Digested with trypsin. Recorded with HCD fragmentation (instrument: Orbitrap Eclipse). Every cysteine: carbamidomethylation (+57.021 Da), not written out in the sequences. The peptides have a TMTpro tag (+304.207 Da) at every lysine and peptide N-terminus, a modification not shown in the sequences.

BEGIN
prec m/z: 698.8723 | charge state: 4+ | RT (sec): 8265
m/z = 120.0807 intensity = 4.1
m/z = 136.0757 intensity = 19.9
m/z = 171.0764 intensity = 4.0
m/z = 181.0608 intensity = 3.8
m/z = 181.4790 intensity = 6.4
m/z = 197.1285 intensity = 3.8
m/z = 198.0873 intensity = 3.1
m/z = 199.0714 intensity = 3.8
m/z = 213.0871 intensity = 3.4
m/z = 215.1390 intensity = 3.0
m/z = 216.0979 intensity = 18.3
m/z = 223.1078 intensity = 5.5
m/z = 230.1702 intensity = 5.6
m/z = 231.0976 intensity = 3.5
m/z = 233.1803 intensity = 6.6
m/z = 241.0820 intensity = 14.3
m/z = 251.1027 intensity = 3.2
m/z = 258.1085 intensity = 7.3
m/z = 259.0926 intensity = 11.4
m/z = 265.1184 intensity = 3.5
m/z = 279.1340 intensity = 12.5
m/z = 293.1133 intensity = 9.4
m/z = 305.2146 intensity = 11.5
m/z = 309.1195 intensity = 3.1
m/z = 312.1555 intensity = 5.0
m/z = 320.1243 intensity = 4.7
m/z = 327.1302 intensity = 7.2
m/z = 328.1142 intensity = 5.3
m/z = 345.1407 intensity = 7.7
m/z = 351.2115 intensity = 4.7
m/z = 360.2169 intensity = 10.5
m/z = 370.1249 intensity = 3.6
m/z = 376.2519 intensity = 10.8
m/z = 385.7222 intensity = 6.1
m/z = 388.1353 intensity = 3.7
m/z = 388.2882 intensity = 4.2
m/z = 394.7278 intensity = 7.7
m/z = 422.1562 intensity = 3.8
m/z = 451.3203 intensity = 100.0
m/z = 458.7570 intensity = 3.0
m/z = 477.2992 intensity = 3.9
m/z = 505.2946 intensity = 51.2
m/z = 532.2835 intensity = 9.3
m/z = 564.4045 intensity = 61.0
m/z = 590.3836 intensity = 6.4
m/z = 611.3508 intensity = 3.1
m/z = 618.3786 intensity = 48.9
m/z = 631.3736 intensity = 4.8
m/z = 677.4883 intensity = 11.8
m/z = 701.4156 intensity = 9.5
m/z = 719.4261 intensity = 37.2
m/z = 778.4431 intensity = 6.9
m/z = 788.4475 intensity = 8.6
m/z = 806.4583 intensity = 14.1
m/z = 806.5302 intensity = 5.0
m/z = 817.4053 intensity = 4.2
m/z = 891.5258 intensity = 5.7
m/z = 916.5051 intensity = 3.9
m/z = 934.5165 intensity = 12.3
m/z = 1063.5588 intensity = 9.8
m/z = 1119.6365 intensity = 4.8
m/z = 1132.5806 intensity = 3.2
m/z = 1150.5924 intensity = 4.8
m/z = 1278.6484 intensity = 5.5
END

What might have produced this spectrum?
AEITSQESQISSYEEELLK [very strong]

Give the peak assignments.
136.08 = imm(Y), 197.13 = int IT-H2O, 198.09 = int SQ-H2O, 215.14 = int IT, 216.10 = int SQ, 223.11 = int SY-CO, 231.10 = int EE-CO, 241.08 = int EE-H2O, 251.10 = int SY, 258.11 = int QE, 259.09 = int EE, 265.12 = int YE-CO, 293.11 = int YE, 305.21 = cleaved tag, 327.13 = int SQE-H2O, 345.14 = int SQE, 370.12 = int EEE-H2O, 376.25 = b1, 388.14 = int EEE, 422.16 = int YEE, 451.32 = y1, 477.30 = a2, 505.29 = b2, 564.40 = y2, 590.38 = a3, 618.38 = b3, 677.49 = y3, 701.42 = b4-H2O, 719.43 = b4, 788.45 = b5-H2O, 806.46 = b5, 806.53 = y4, 916.51 = b6-H2O, 934.52 = b6, 1063.56 = b7, 1132.58 = b8-H2O, 1150.59 = b8, 1278.65 = b9